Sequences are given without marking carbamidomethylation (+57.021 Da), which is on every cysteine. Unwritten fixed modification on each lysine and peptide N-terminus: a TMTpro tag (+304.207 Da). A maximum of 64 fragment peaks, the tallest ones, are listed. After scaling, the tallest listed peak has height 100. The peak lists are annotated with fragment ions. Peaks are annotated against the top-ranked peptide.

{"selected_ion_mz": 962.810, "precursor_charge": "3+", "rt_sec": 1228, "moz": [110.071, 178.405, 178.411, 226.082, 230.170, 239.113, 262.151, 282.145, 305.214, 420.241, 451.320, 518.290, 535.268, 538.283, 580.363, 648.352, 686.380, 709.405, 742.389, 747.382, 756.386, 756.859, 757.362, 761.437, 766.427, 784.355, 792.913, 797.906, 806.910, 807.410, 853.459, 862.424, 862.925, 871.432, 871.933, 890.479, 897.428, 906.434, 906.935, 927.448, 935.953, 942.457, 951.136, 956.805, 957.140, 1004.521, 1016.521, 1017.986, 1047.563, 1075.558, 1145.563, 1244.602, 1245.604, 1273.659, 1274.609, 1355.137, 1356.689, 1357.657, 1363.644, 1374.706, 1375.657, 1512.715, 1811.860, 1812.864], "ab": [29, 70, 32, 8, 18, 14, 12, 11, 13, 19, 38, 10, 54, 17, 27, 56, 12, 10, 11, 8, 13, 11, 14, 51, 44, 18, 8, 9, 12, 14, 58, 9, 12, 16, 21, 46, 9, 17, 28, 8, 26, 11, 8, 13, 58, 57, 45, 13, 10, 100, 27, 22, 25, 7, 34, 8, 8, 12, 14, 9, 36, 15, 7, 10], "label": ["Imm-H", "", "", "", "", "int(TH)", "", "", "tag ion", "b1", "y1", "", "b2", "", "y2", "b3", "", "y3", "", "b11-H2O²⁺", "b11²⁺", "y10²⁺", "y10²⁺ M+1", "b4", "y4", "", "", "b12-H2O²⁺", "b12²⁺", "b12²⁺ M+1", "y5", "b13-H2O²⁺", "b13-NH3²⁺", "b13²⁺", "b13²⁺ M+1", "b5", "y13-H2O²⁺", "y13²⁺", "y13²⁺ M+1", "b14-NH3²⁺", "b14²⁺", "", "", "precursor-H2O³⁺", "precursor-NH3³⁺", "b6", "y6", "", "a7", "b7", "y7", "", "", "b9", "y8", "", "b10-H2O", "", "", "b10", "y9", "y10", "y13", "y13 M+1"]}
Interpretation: DDIIENAPTTHTEEYSGEEK
How sure: 0.99
PTMs: only the fixed ones
Formula: C111[13C]14H194N26[15N]4O47
Intensity explained: 77%
Organism: Homo sapiens
Order not shown by the fragments: P8-T9

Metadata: Sample source (organism): Homo sapiens. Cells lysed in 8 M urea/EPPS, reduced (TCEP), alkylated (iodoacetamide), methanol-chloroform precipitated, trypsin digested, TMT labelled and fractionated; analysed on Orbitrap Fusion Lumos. Proteolytic enzyme: trypsin. Spectra were recorded on Orbitrap Fusion Lumos using HCD fragmentation.